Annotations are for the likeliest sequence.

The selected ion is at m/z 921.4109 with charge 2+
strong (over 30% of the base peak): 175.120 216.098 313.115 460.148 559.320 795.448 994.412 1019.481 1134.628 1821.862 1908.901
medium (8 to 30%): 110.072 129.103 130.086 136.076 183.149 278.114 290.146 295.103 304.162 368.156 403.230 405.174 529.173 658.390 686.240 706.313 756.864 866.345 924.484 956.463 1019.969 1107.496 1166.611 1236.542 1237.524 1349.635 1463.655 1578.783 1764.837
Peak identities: imm. Y 136.08, y1 175.12, b2 216.10, y2 290.15, y3 405.17, y6 706.31, y7 866.35, y8 994.41, y9 1107.50, y10 1236.54, y11 1349.64, y12 1463.66
Interpretation: TNYNLEIQC(cam)GMIDDR (almost certain)
Theoretical neutral mass: 1840.8084 Da
Mass error: -0.6 ppm
Cleavages seen: 11 of 14
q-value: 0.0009
Neutral mass: 1840.807 Da
Cleavage: one end was not made by the enzyme

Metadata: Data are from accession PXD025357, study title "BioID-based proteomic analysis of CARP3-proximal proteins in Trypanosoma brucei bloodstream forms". The sample under study is from Trypanosoma brucei. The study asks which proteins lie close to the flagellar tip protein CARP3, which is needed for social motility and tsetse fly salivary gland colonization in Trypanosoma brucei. Digestion was done with trypsin. These spectra were measured on Q Exactive. Fragments with a clear isotope pattern were recalculated as singly charged ions.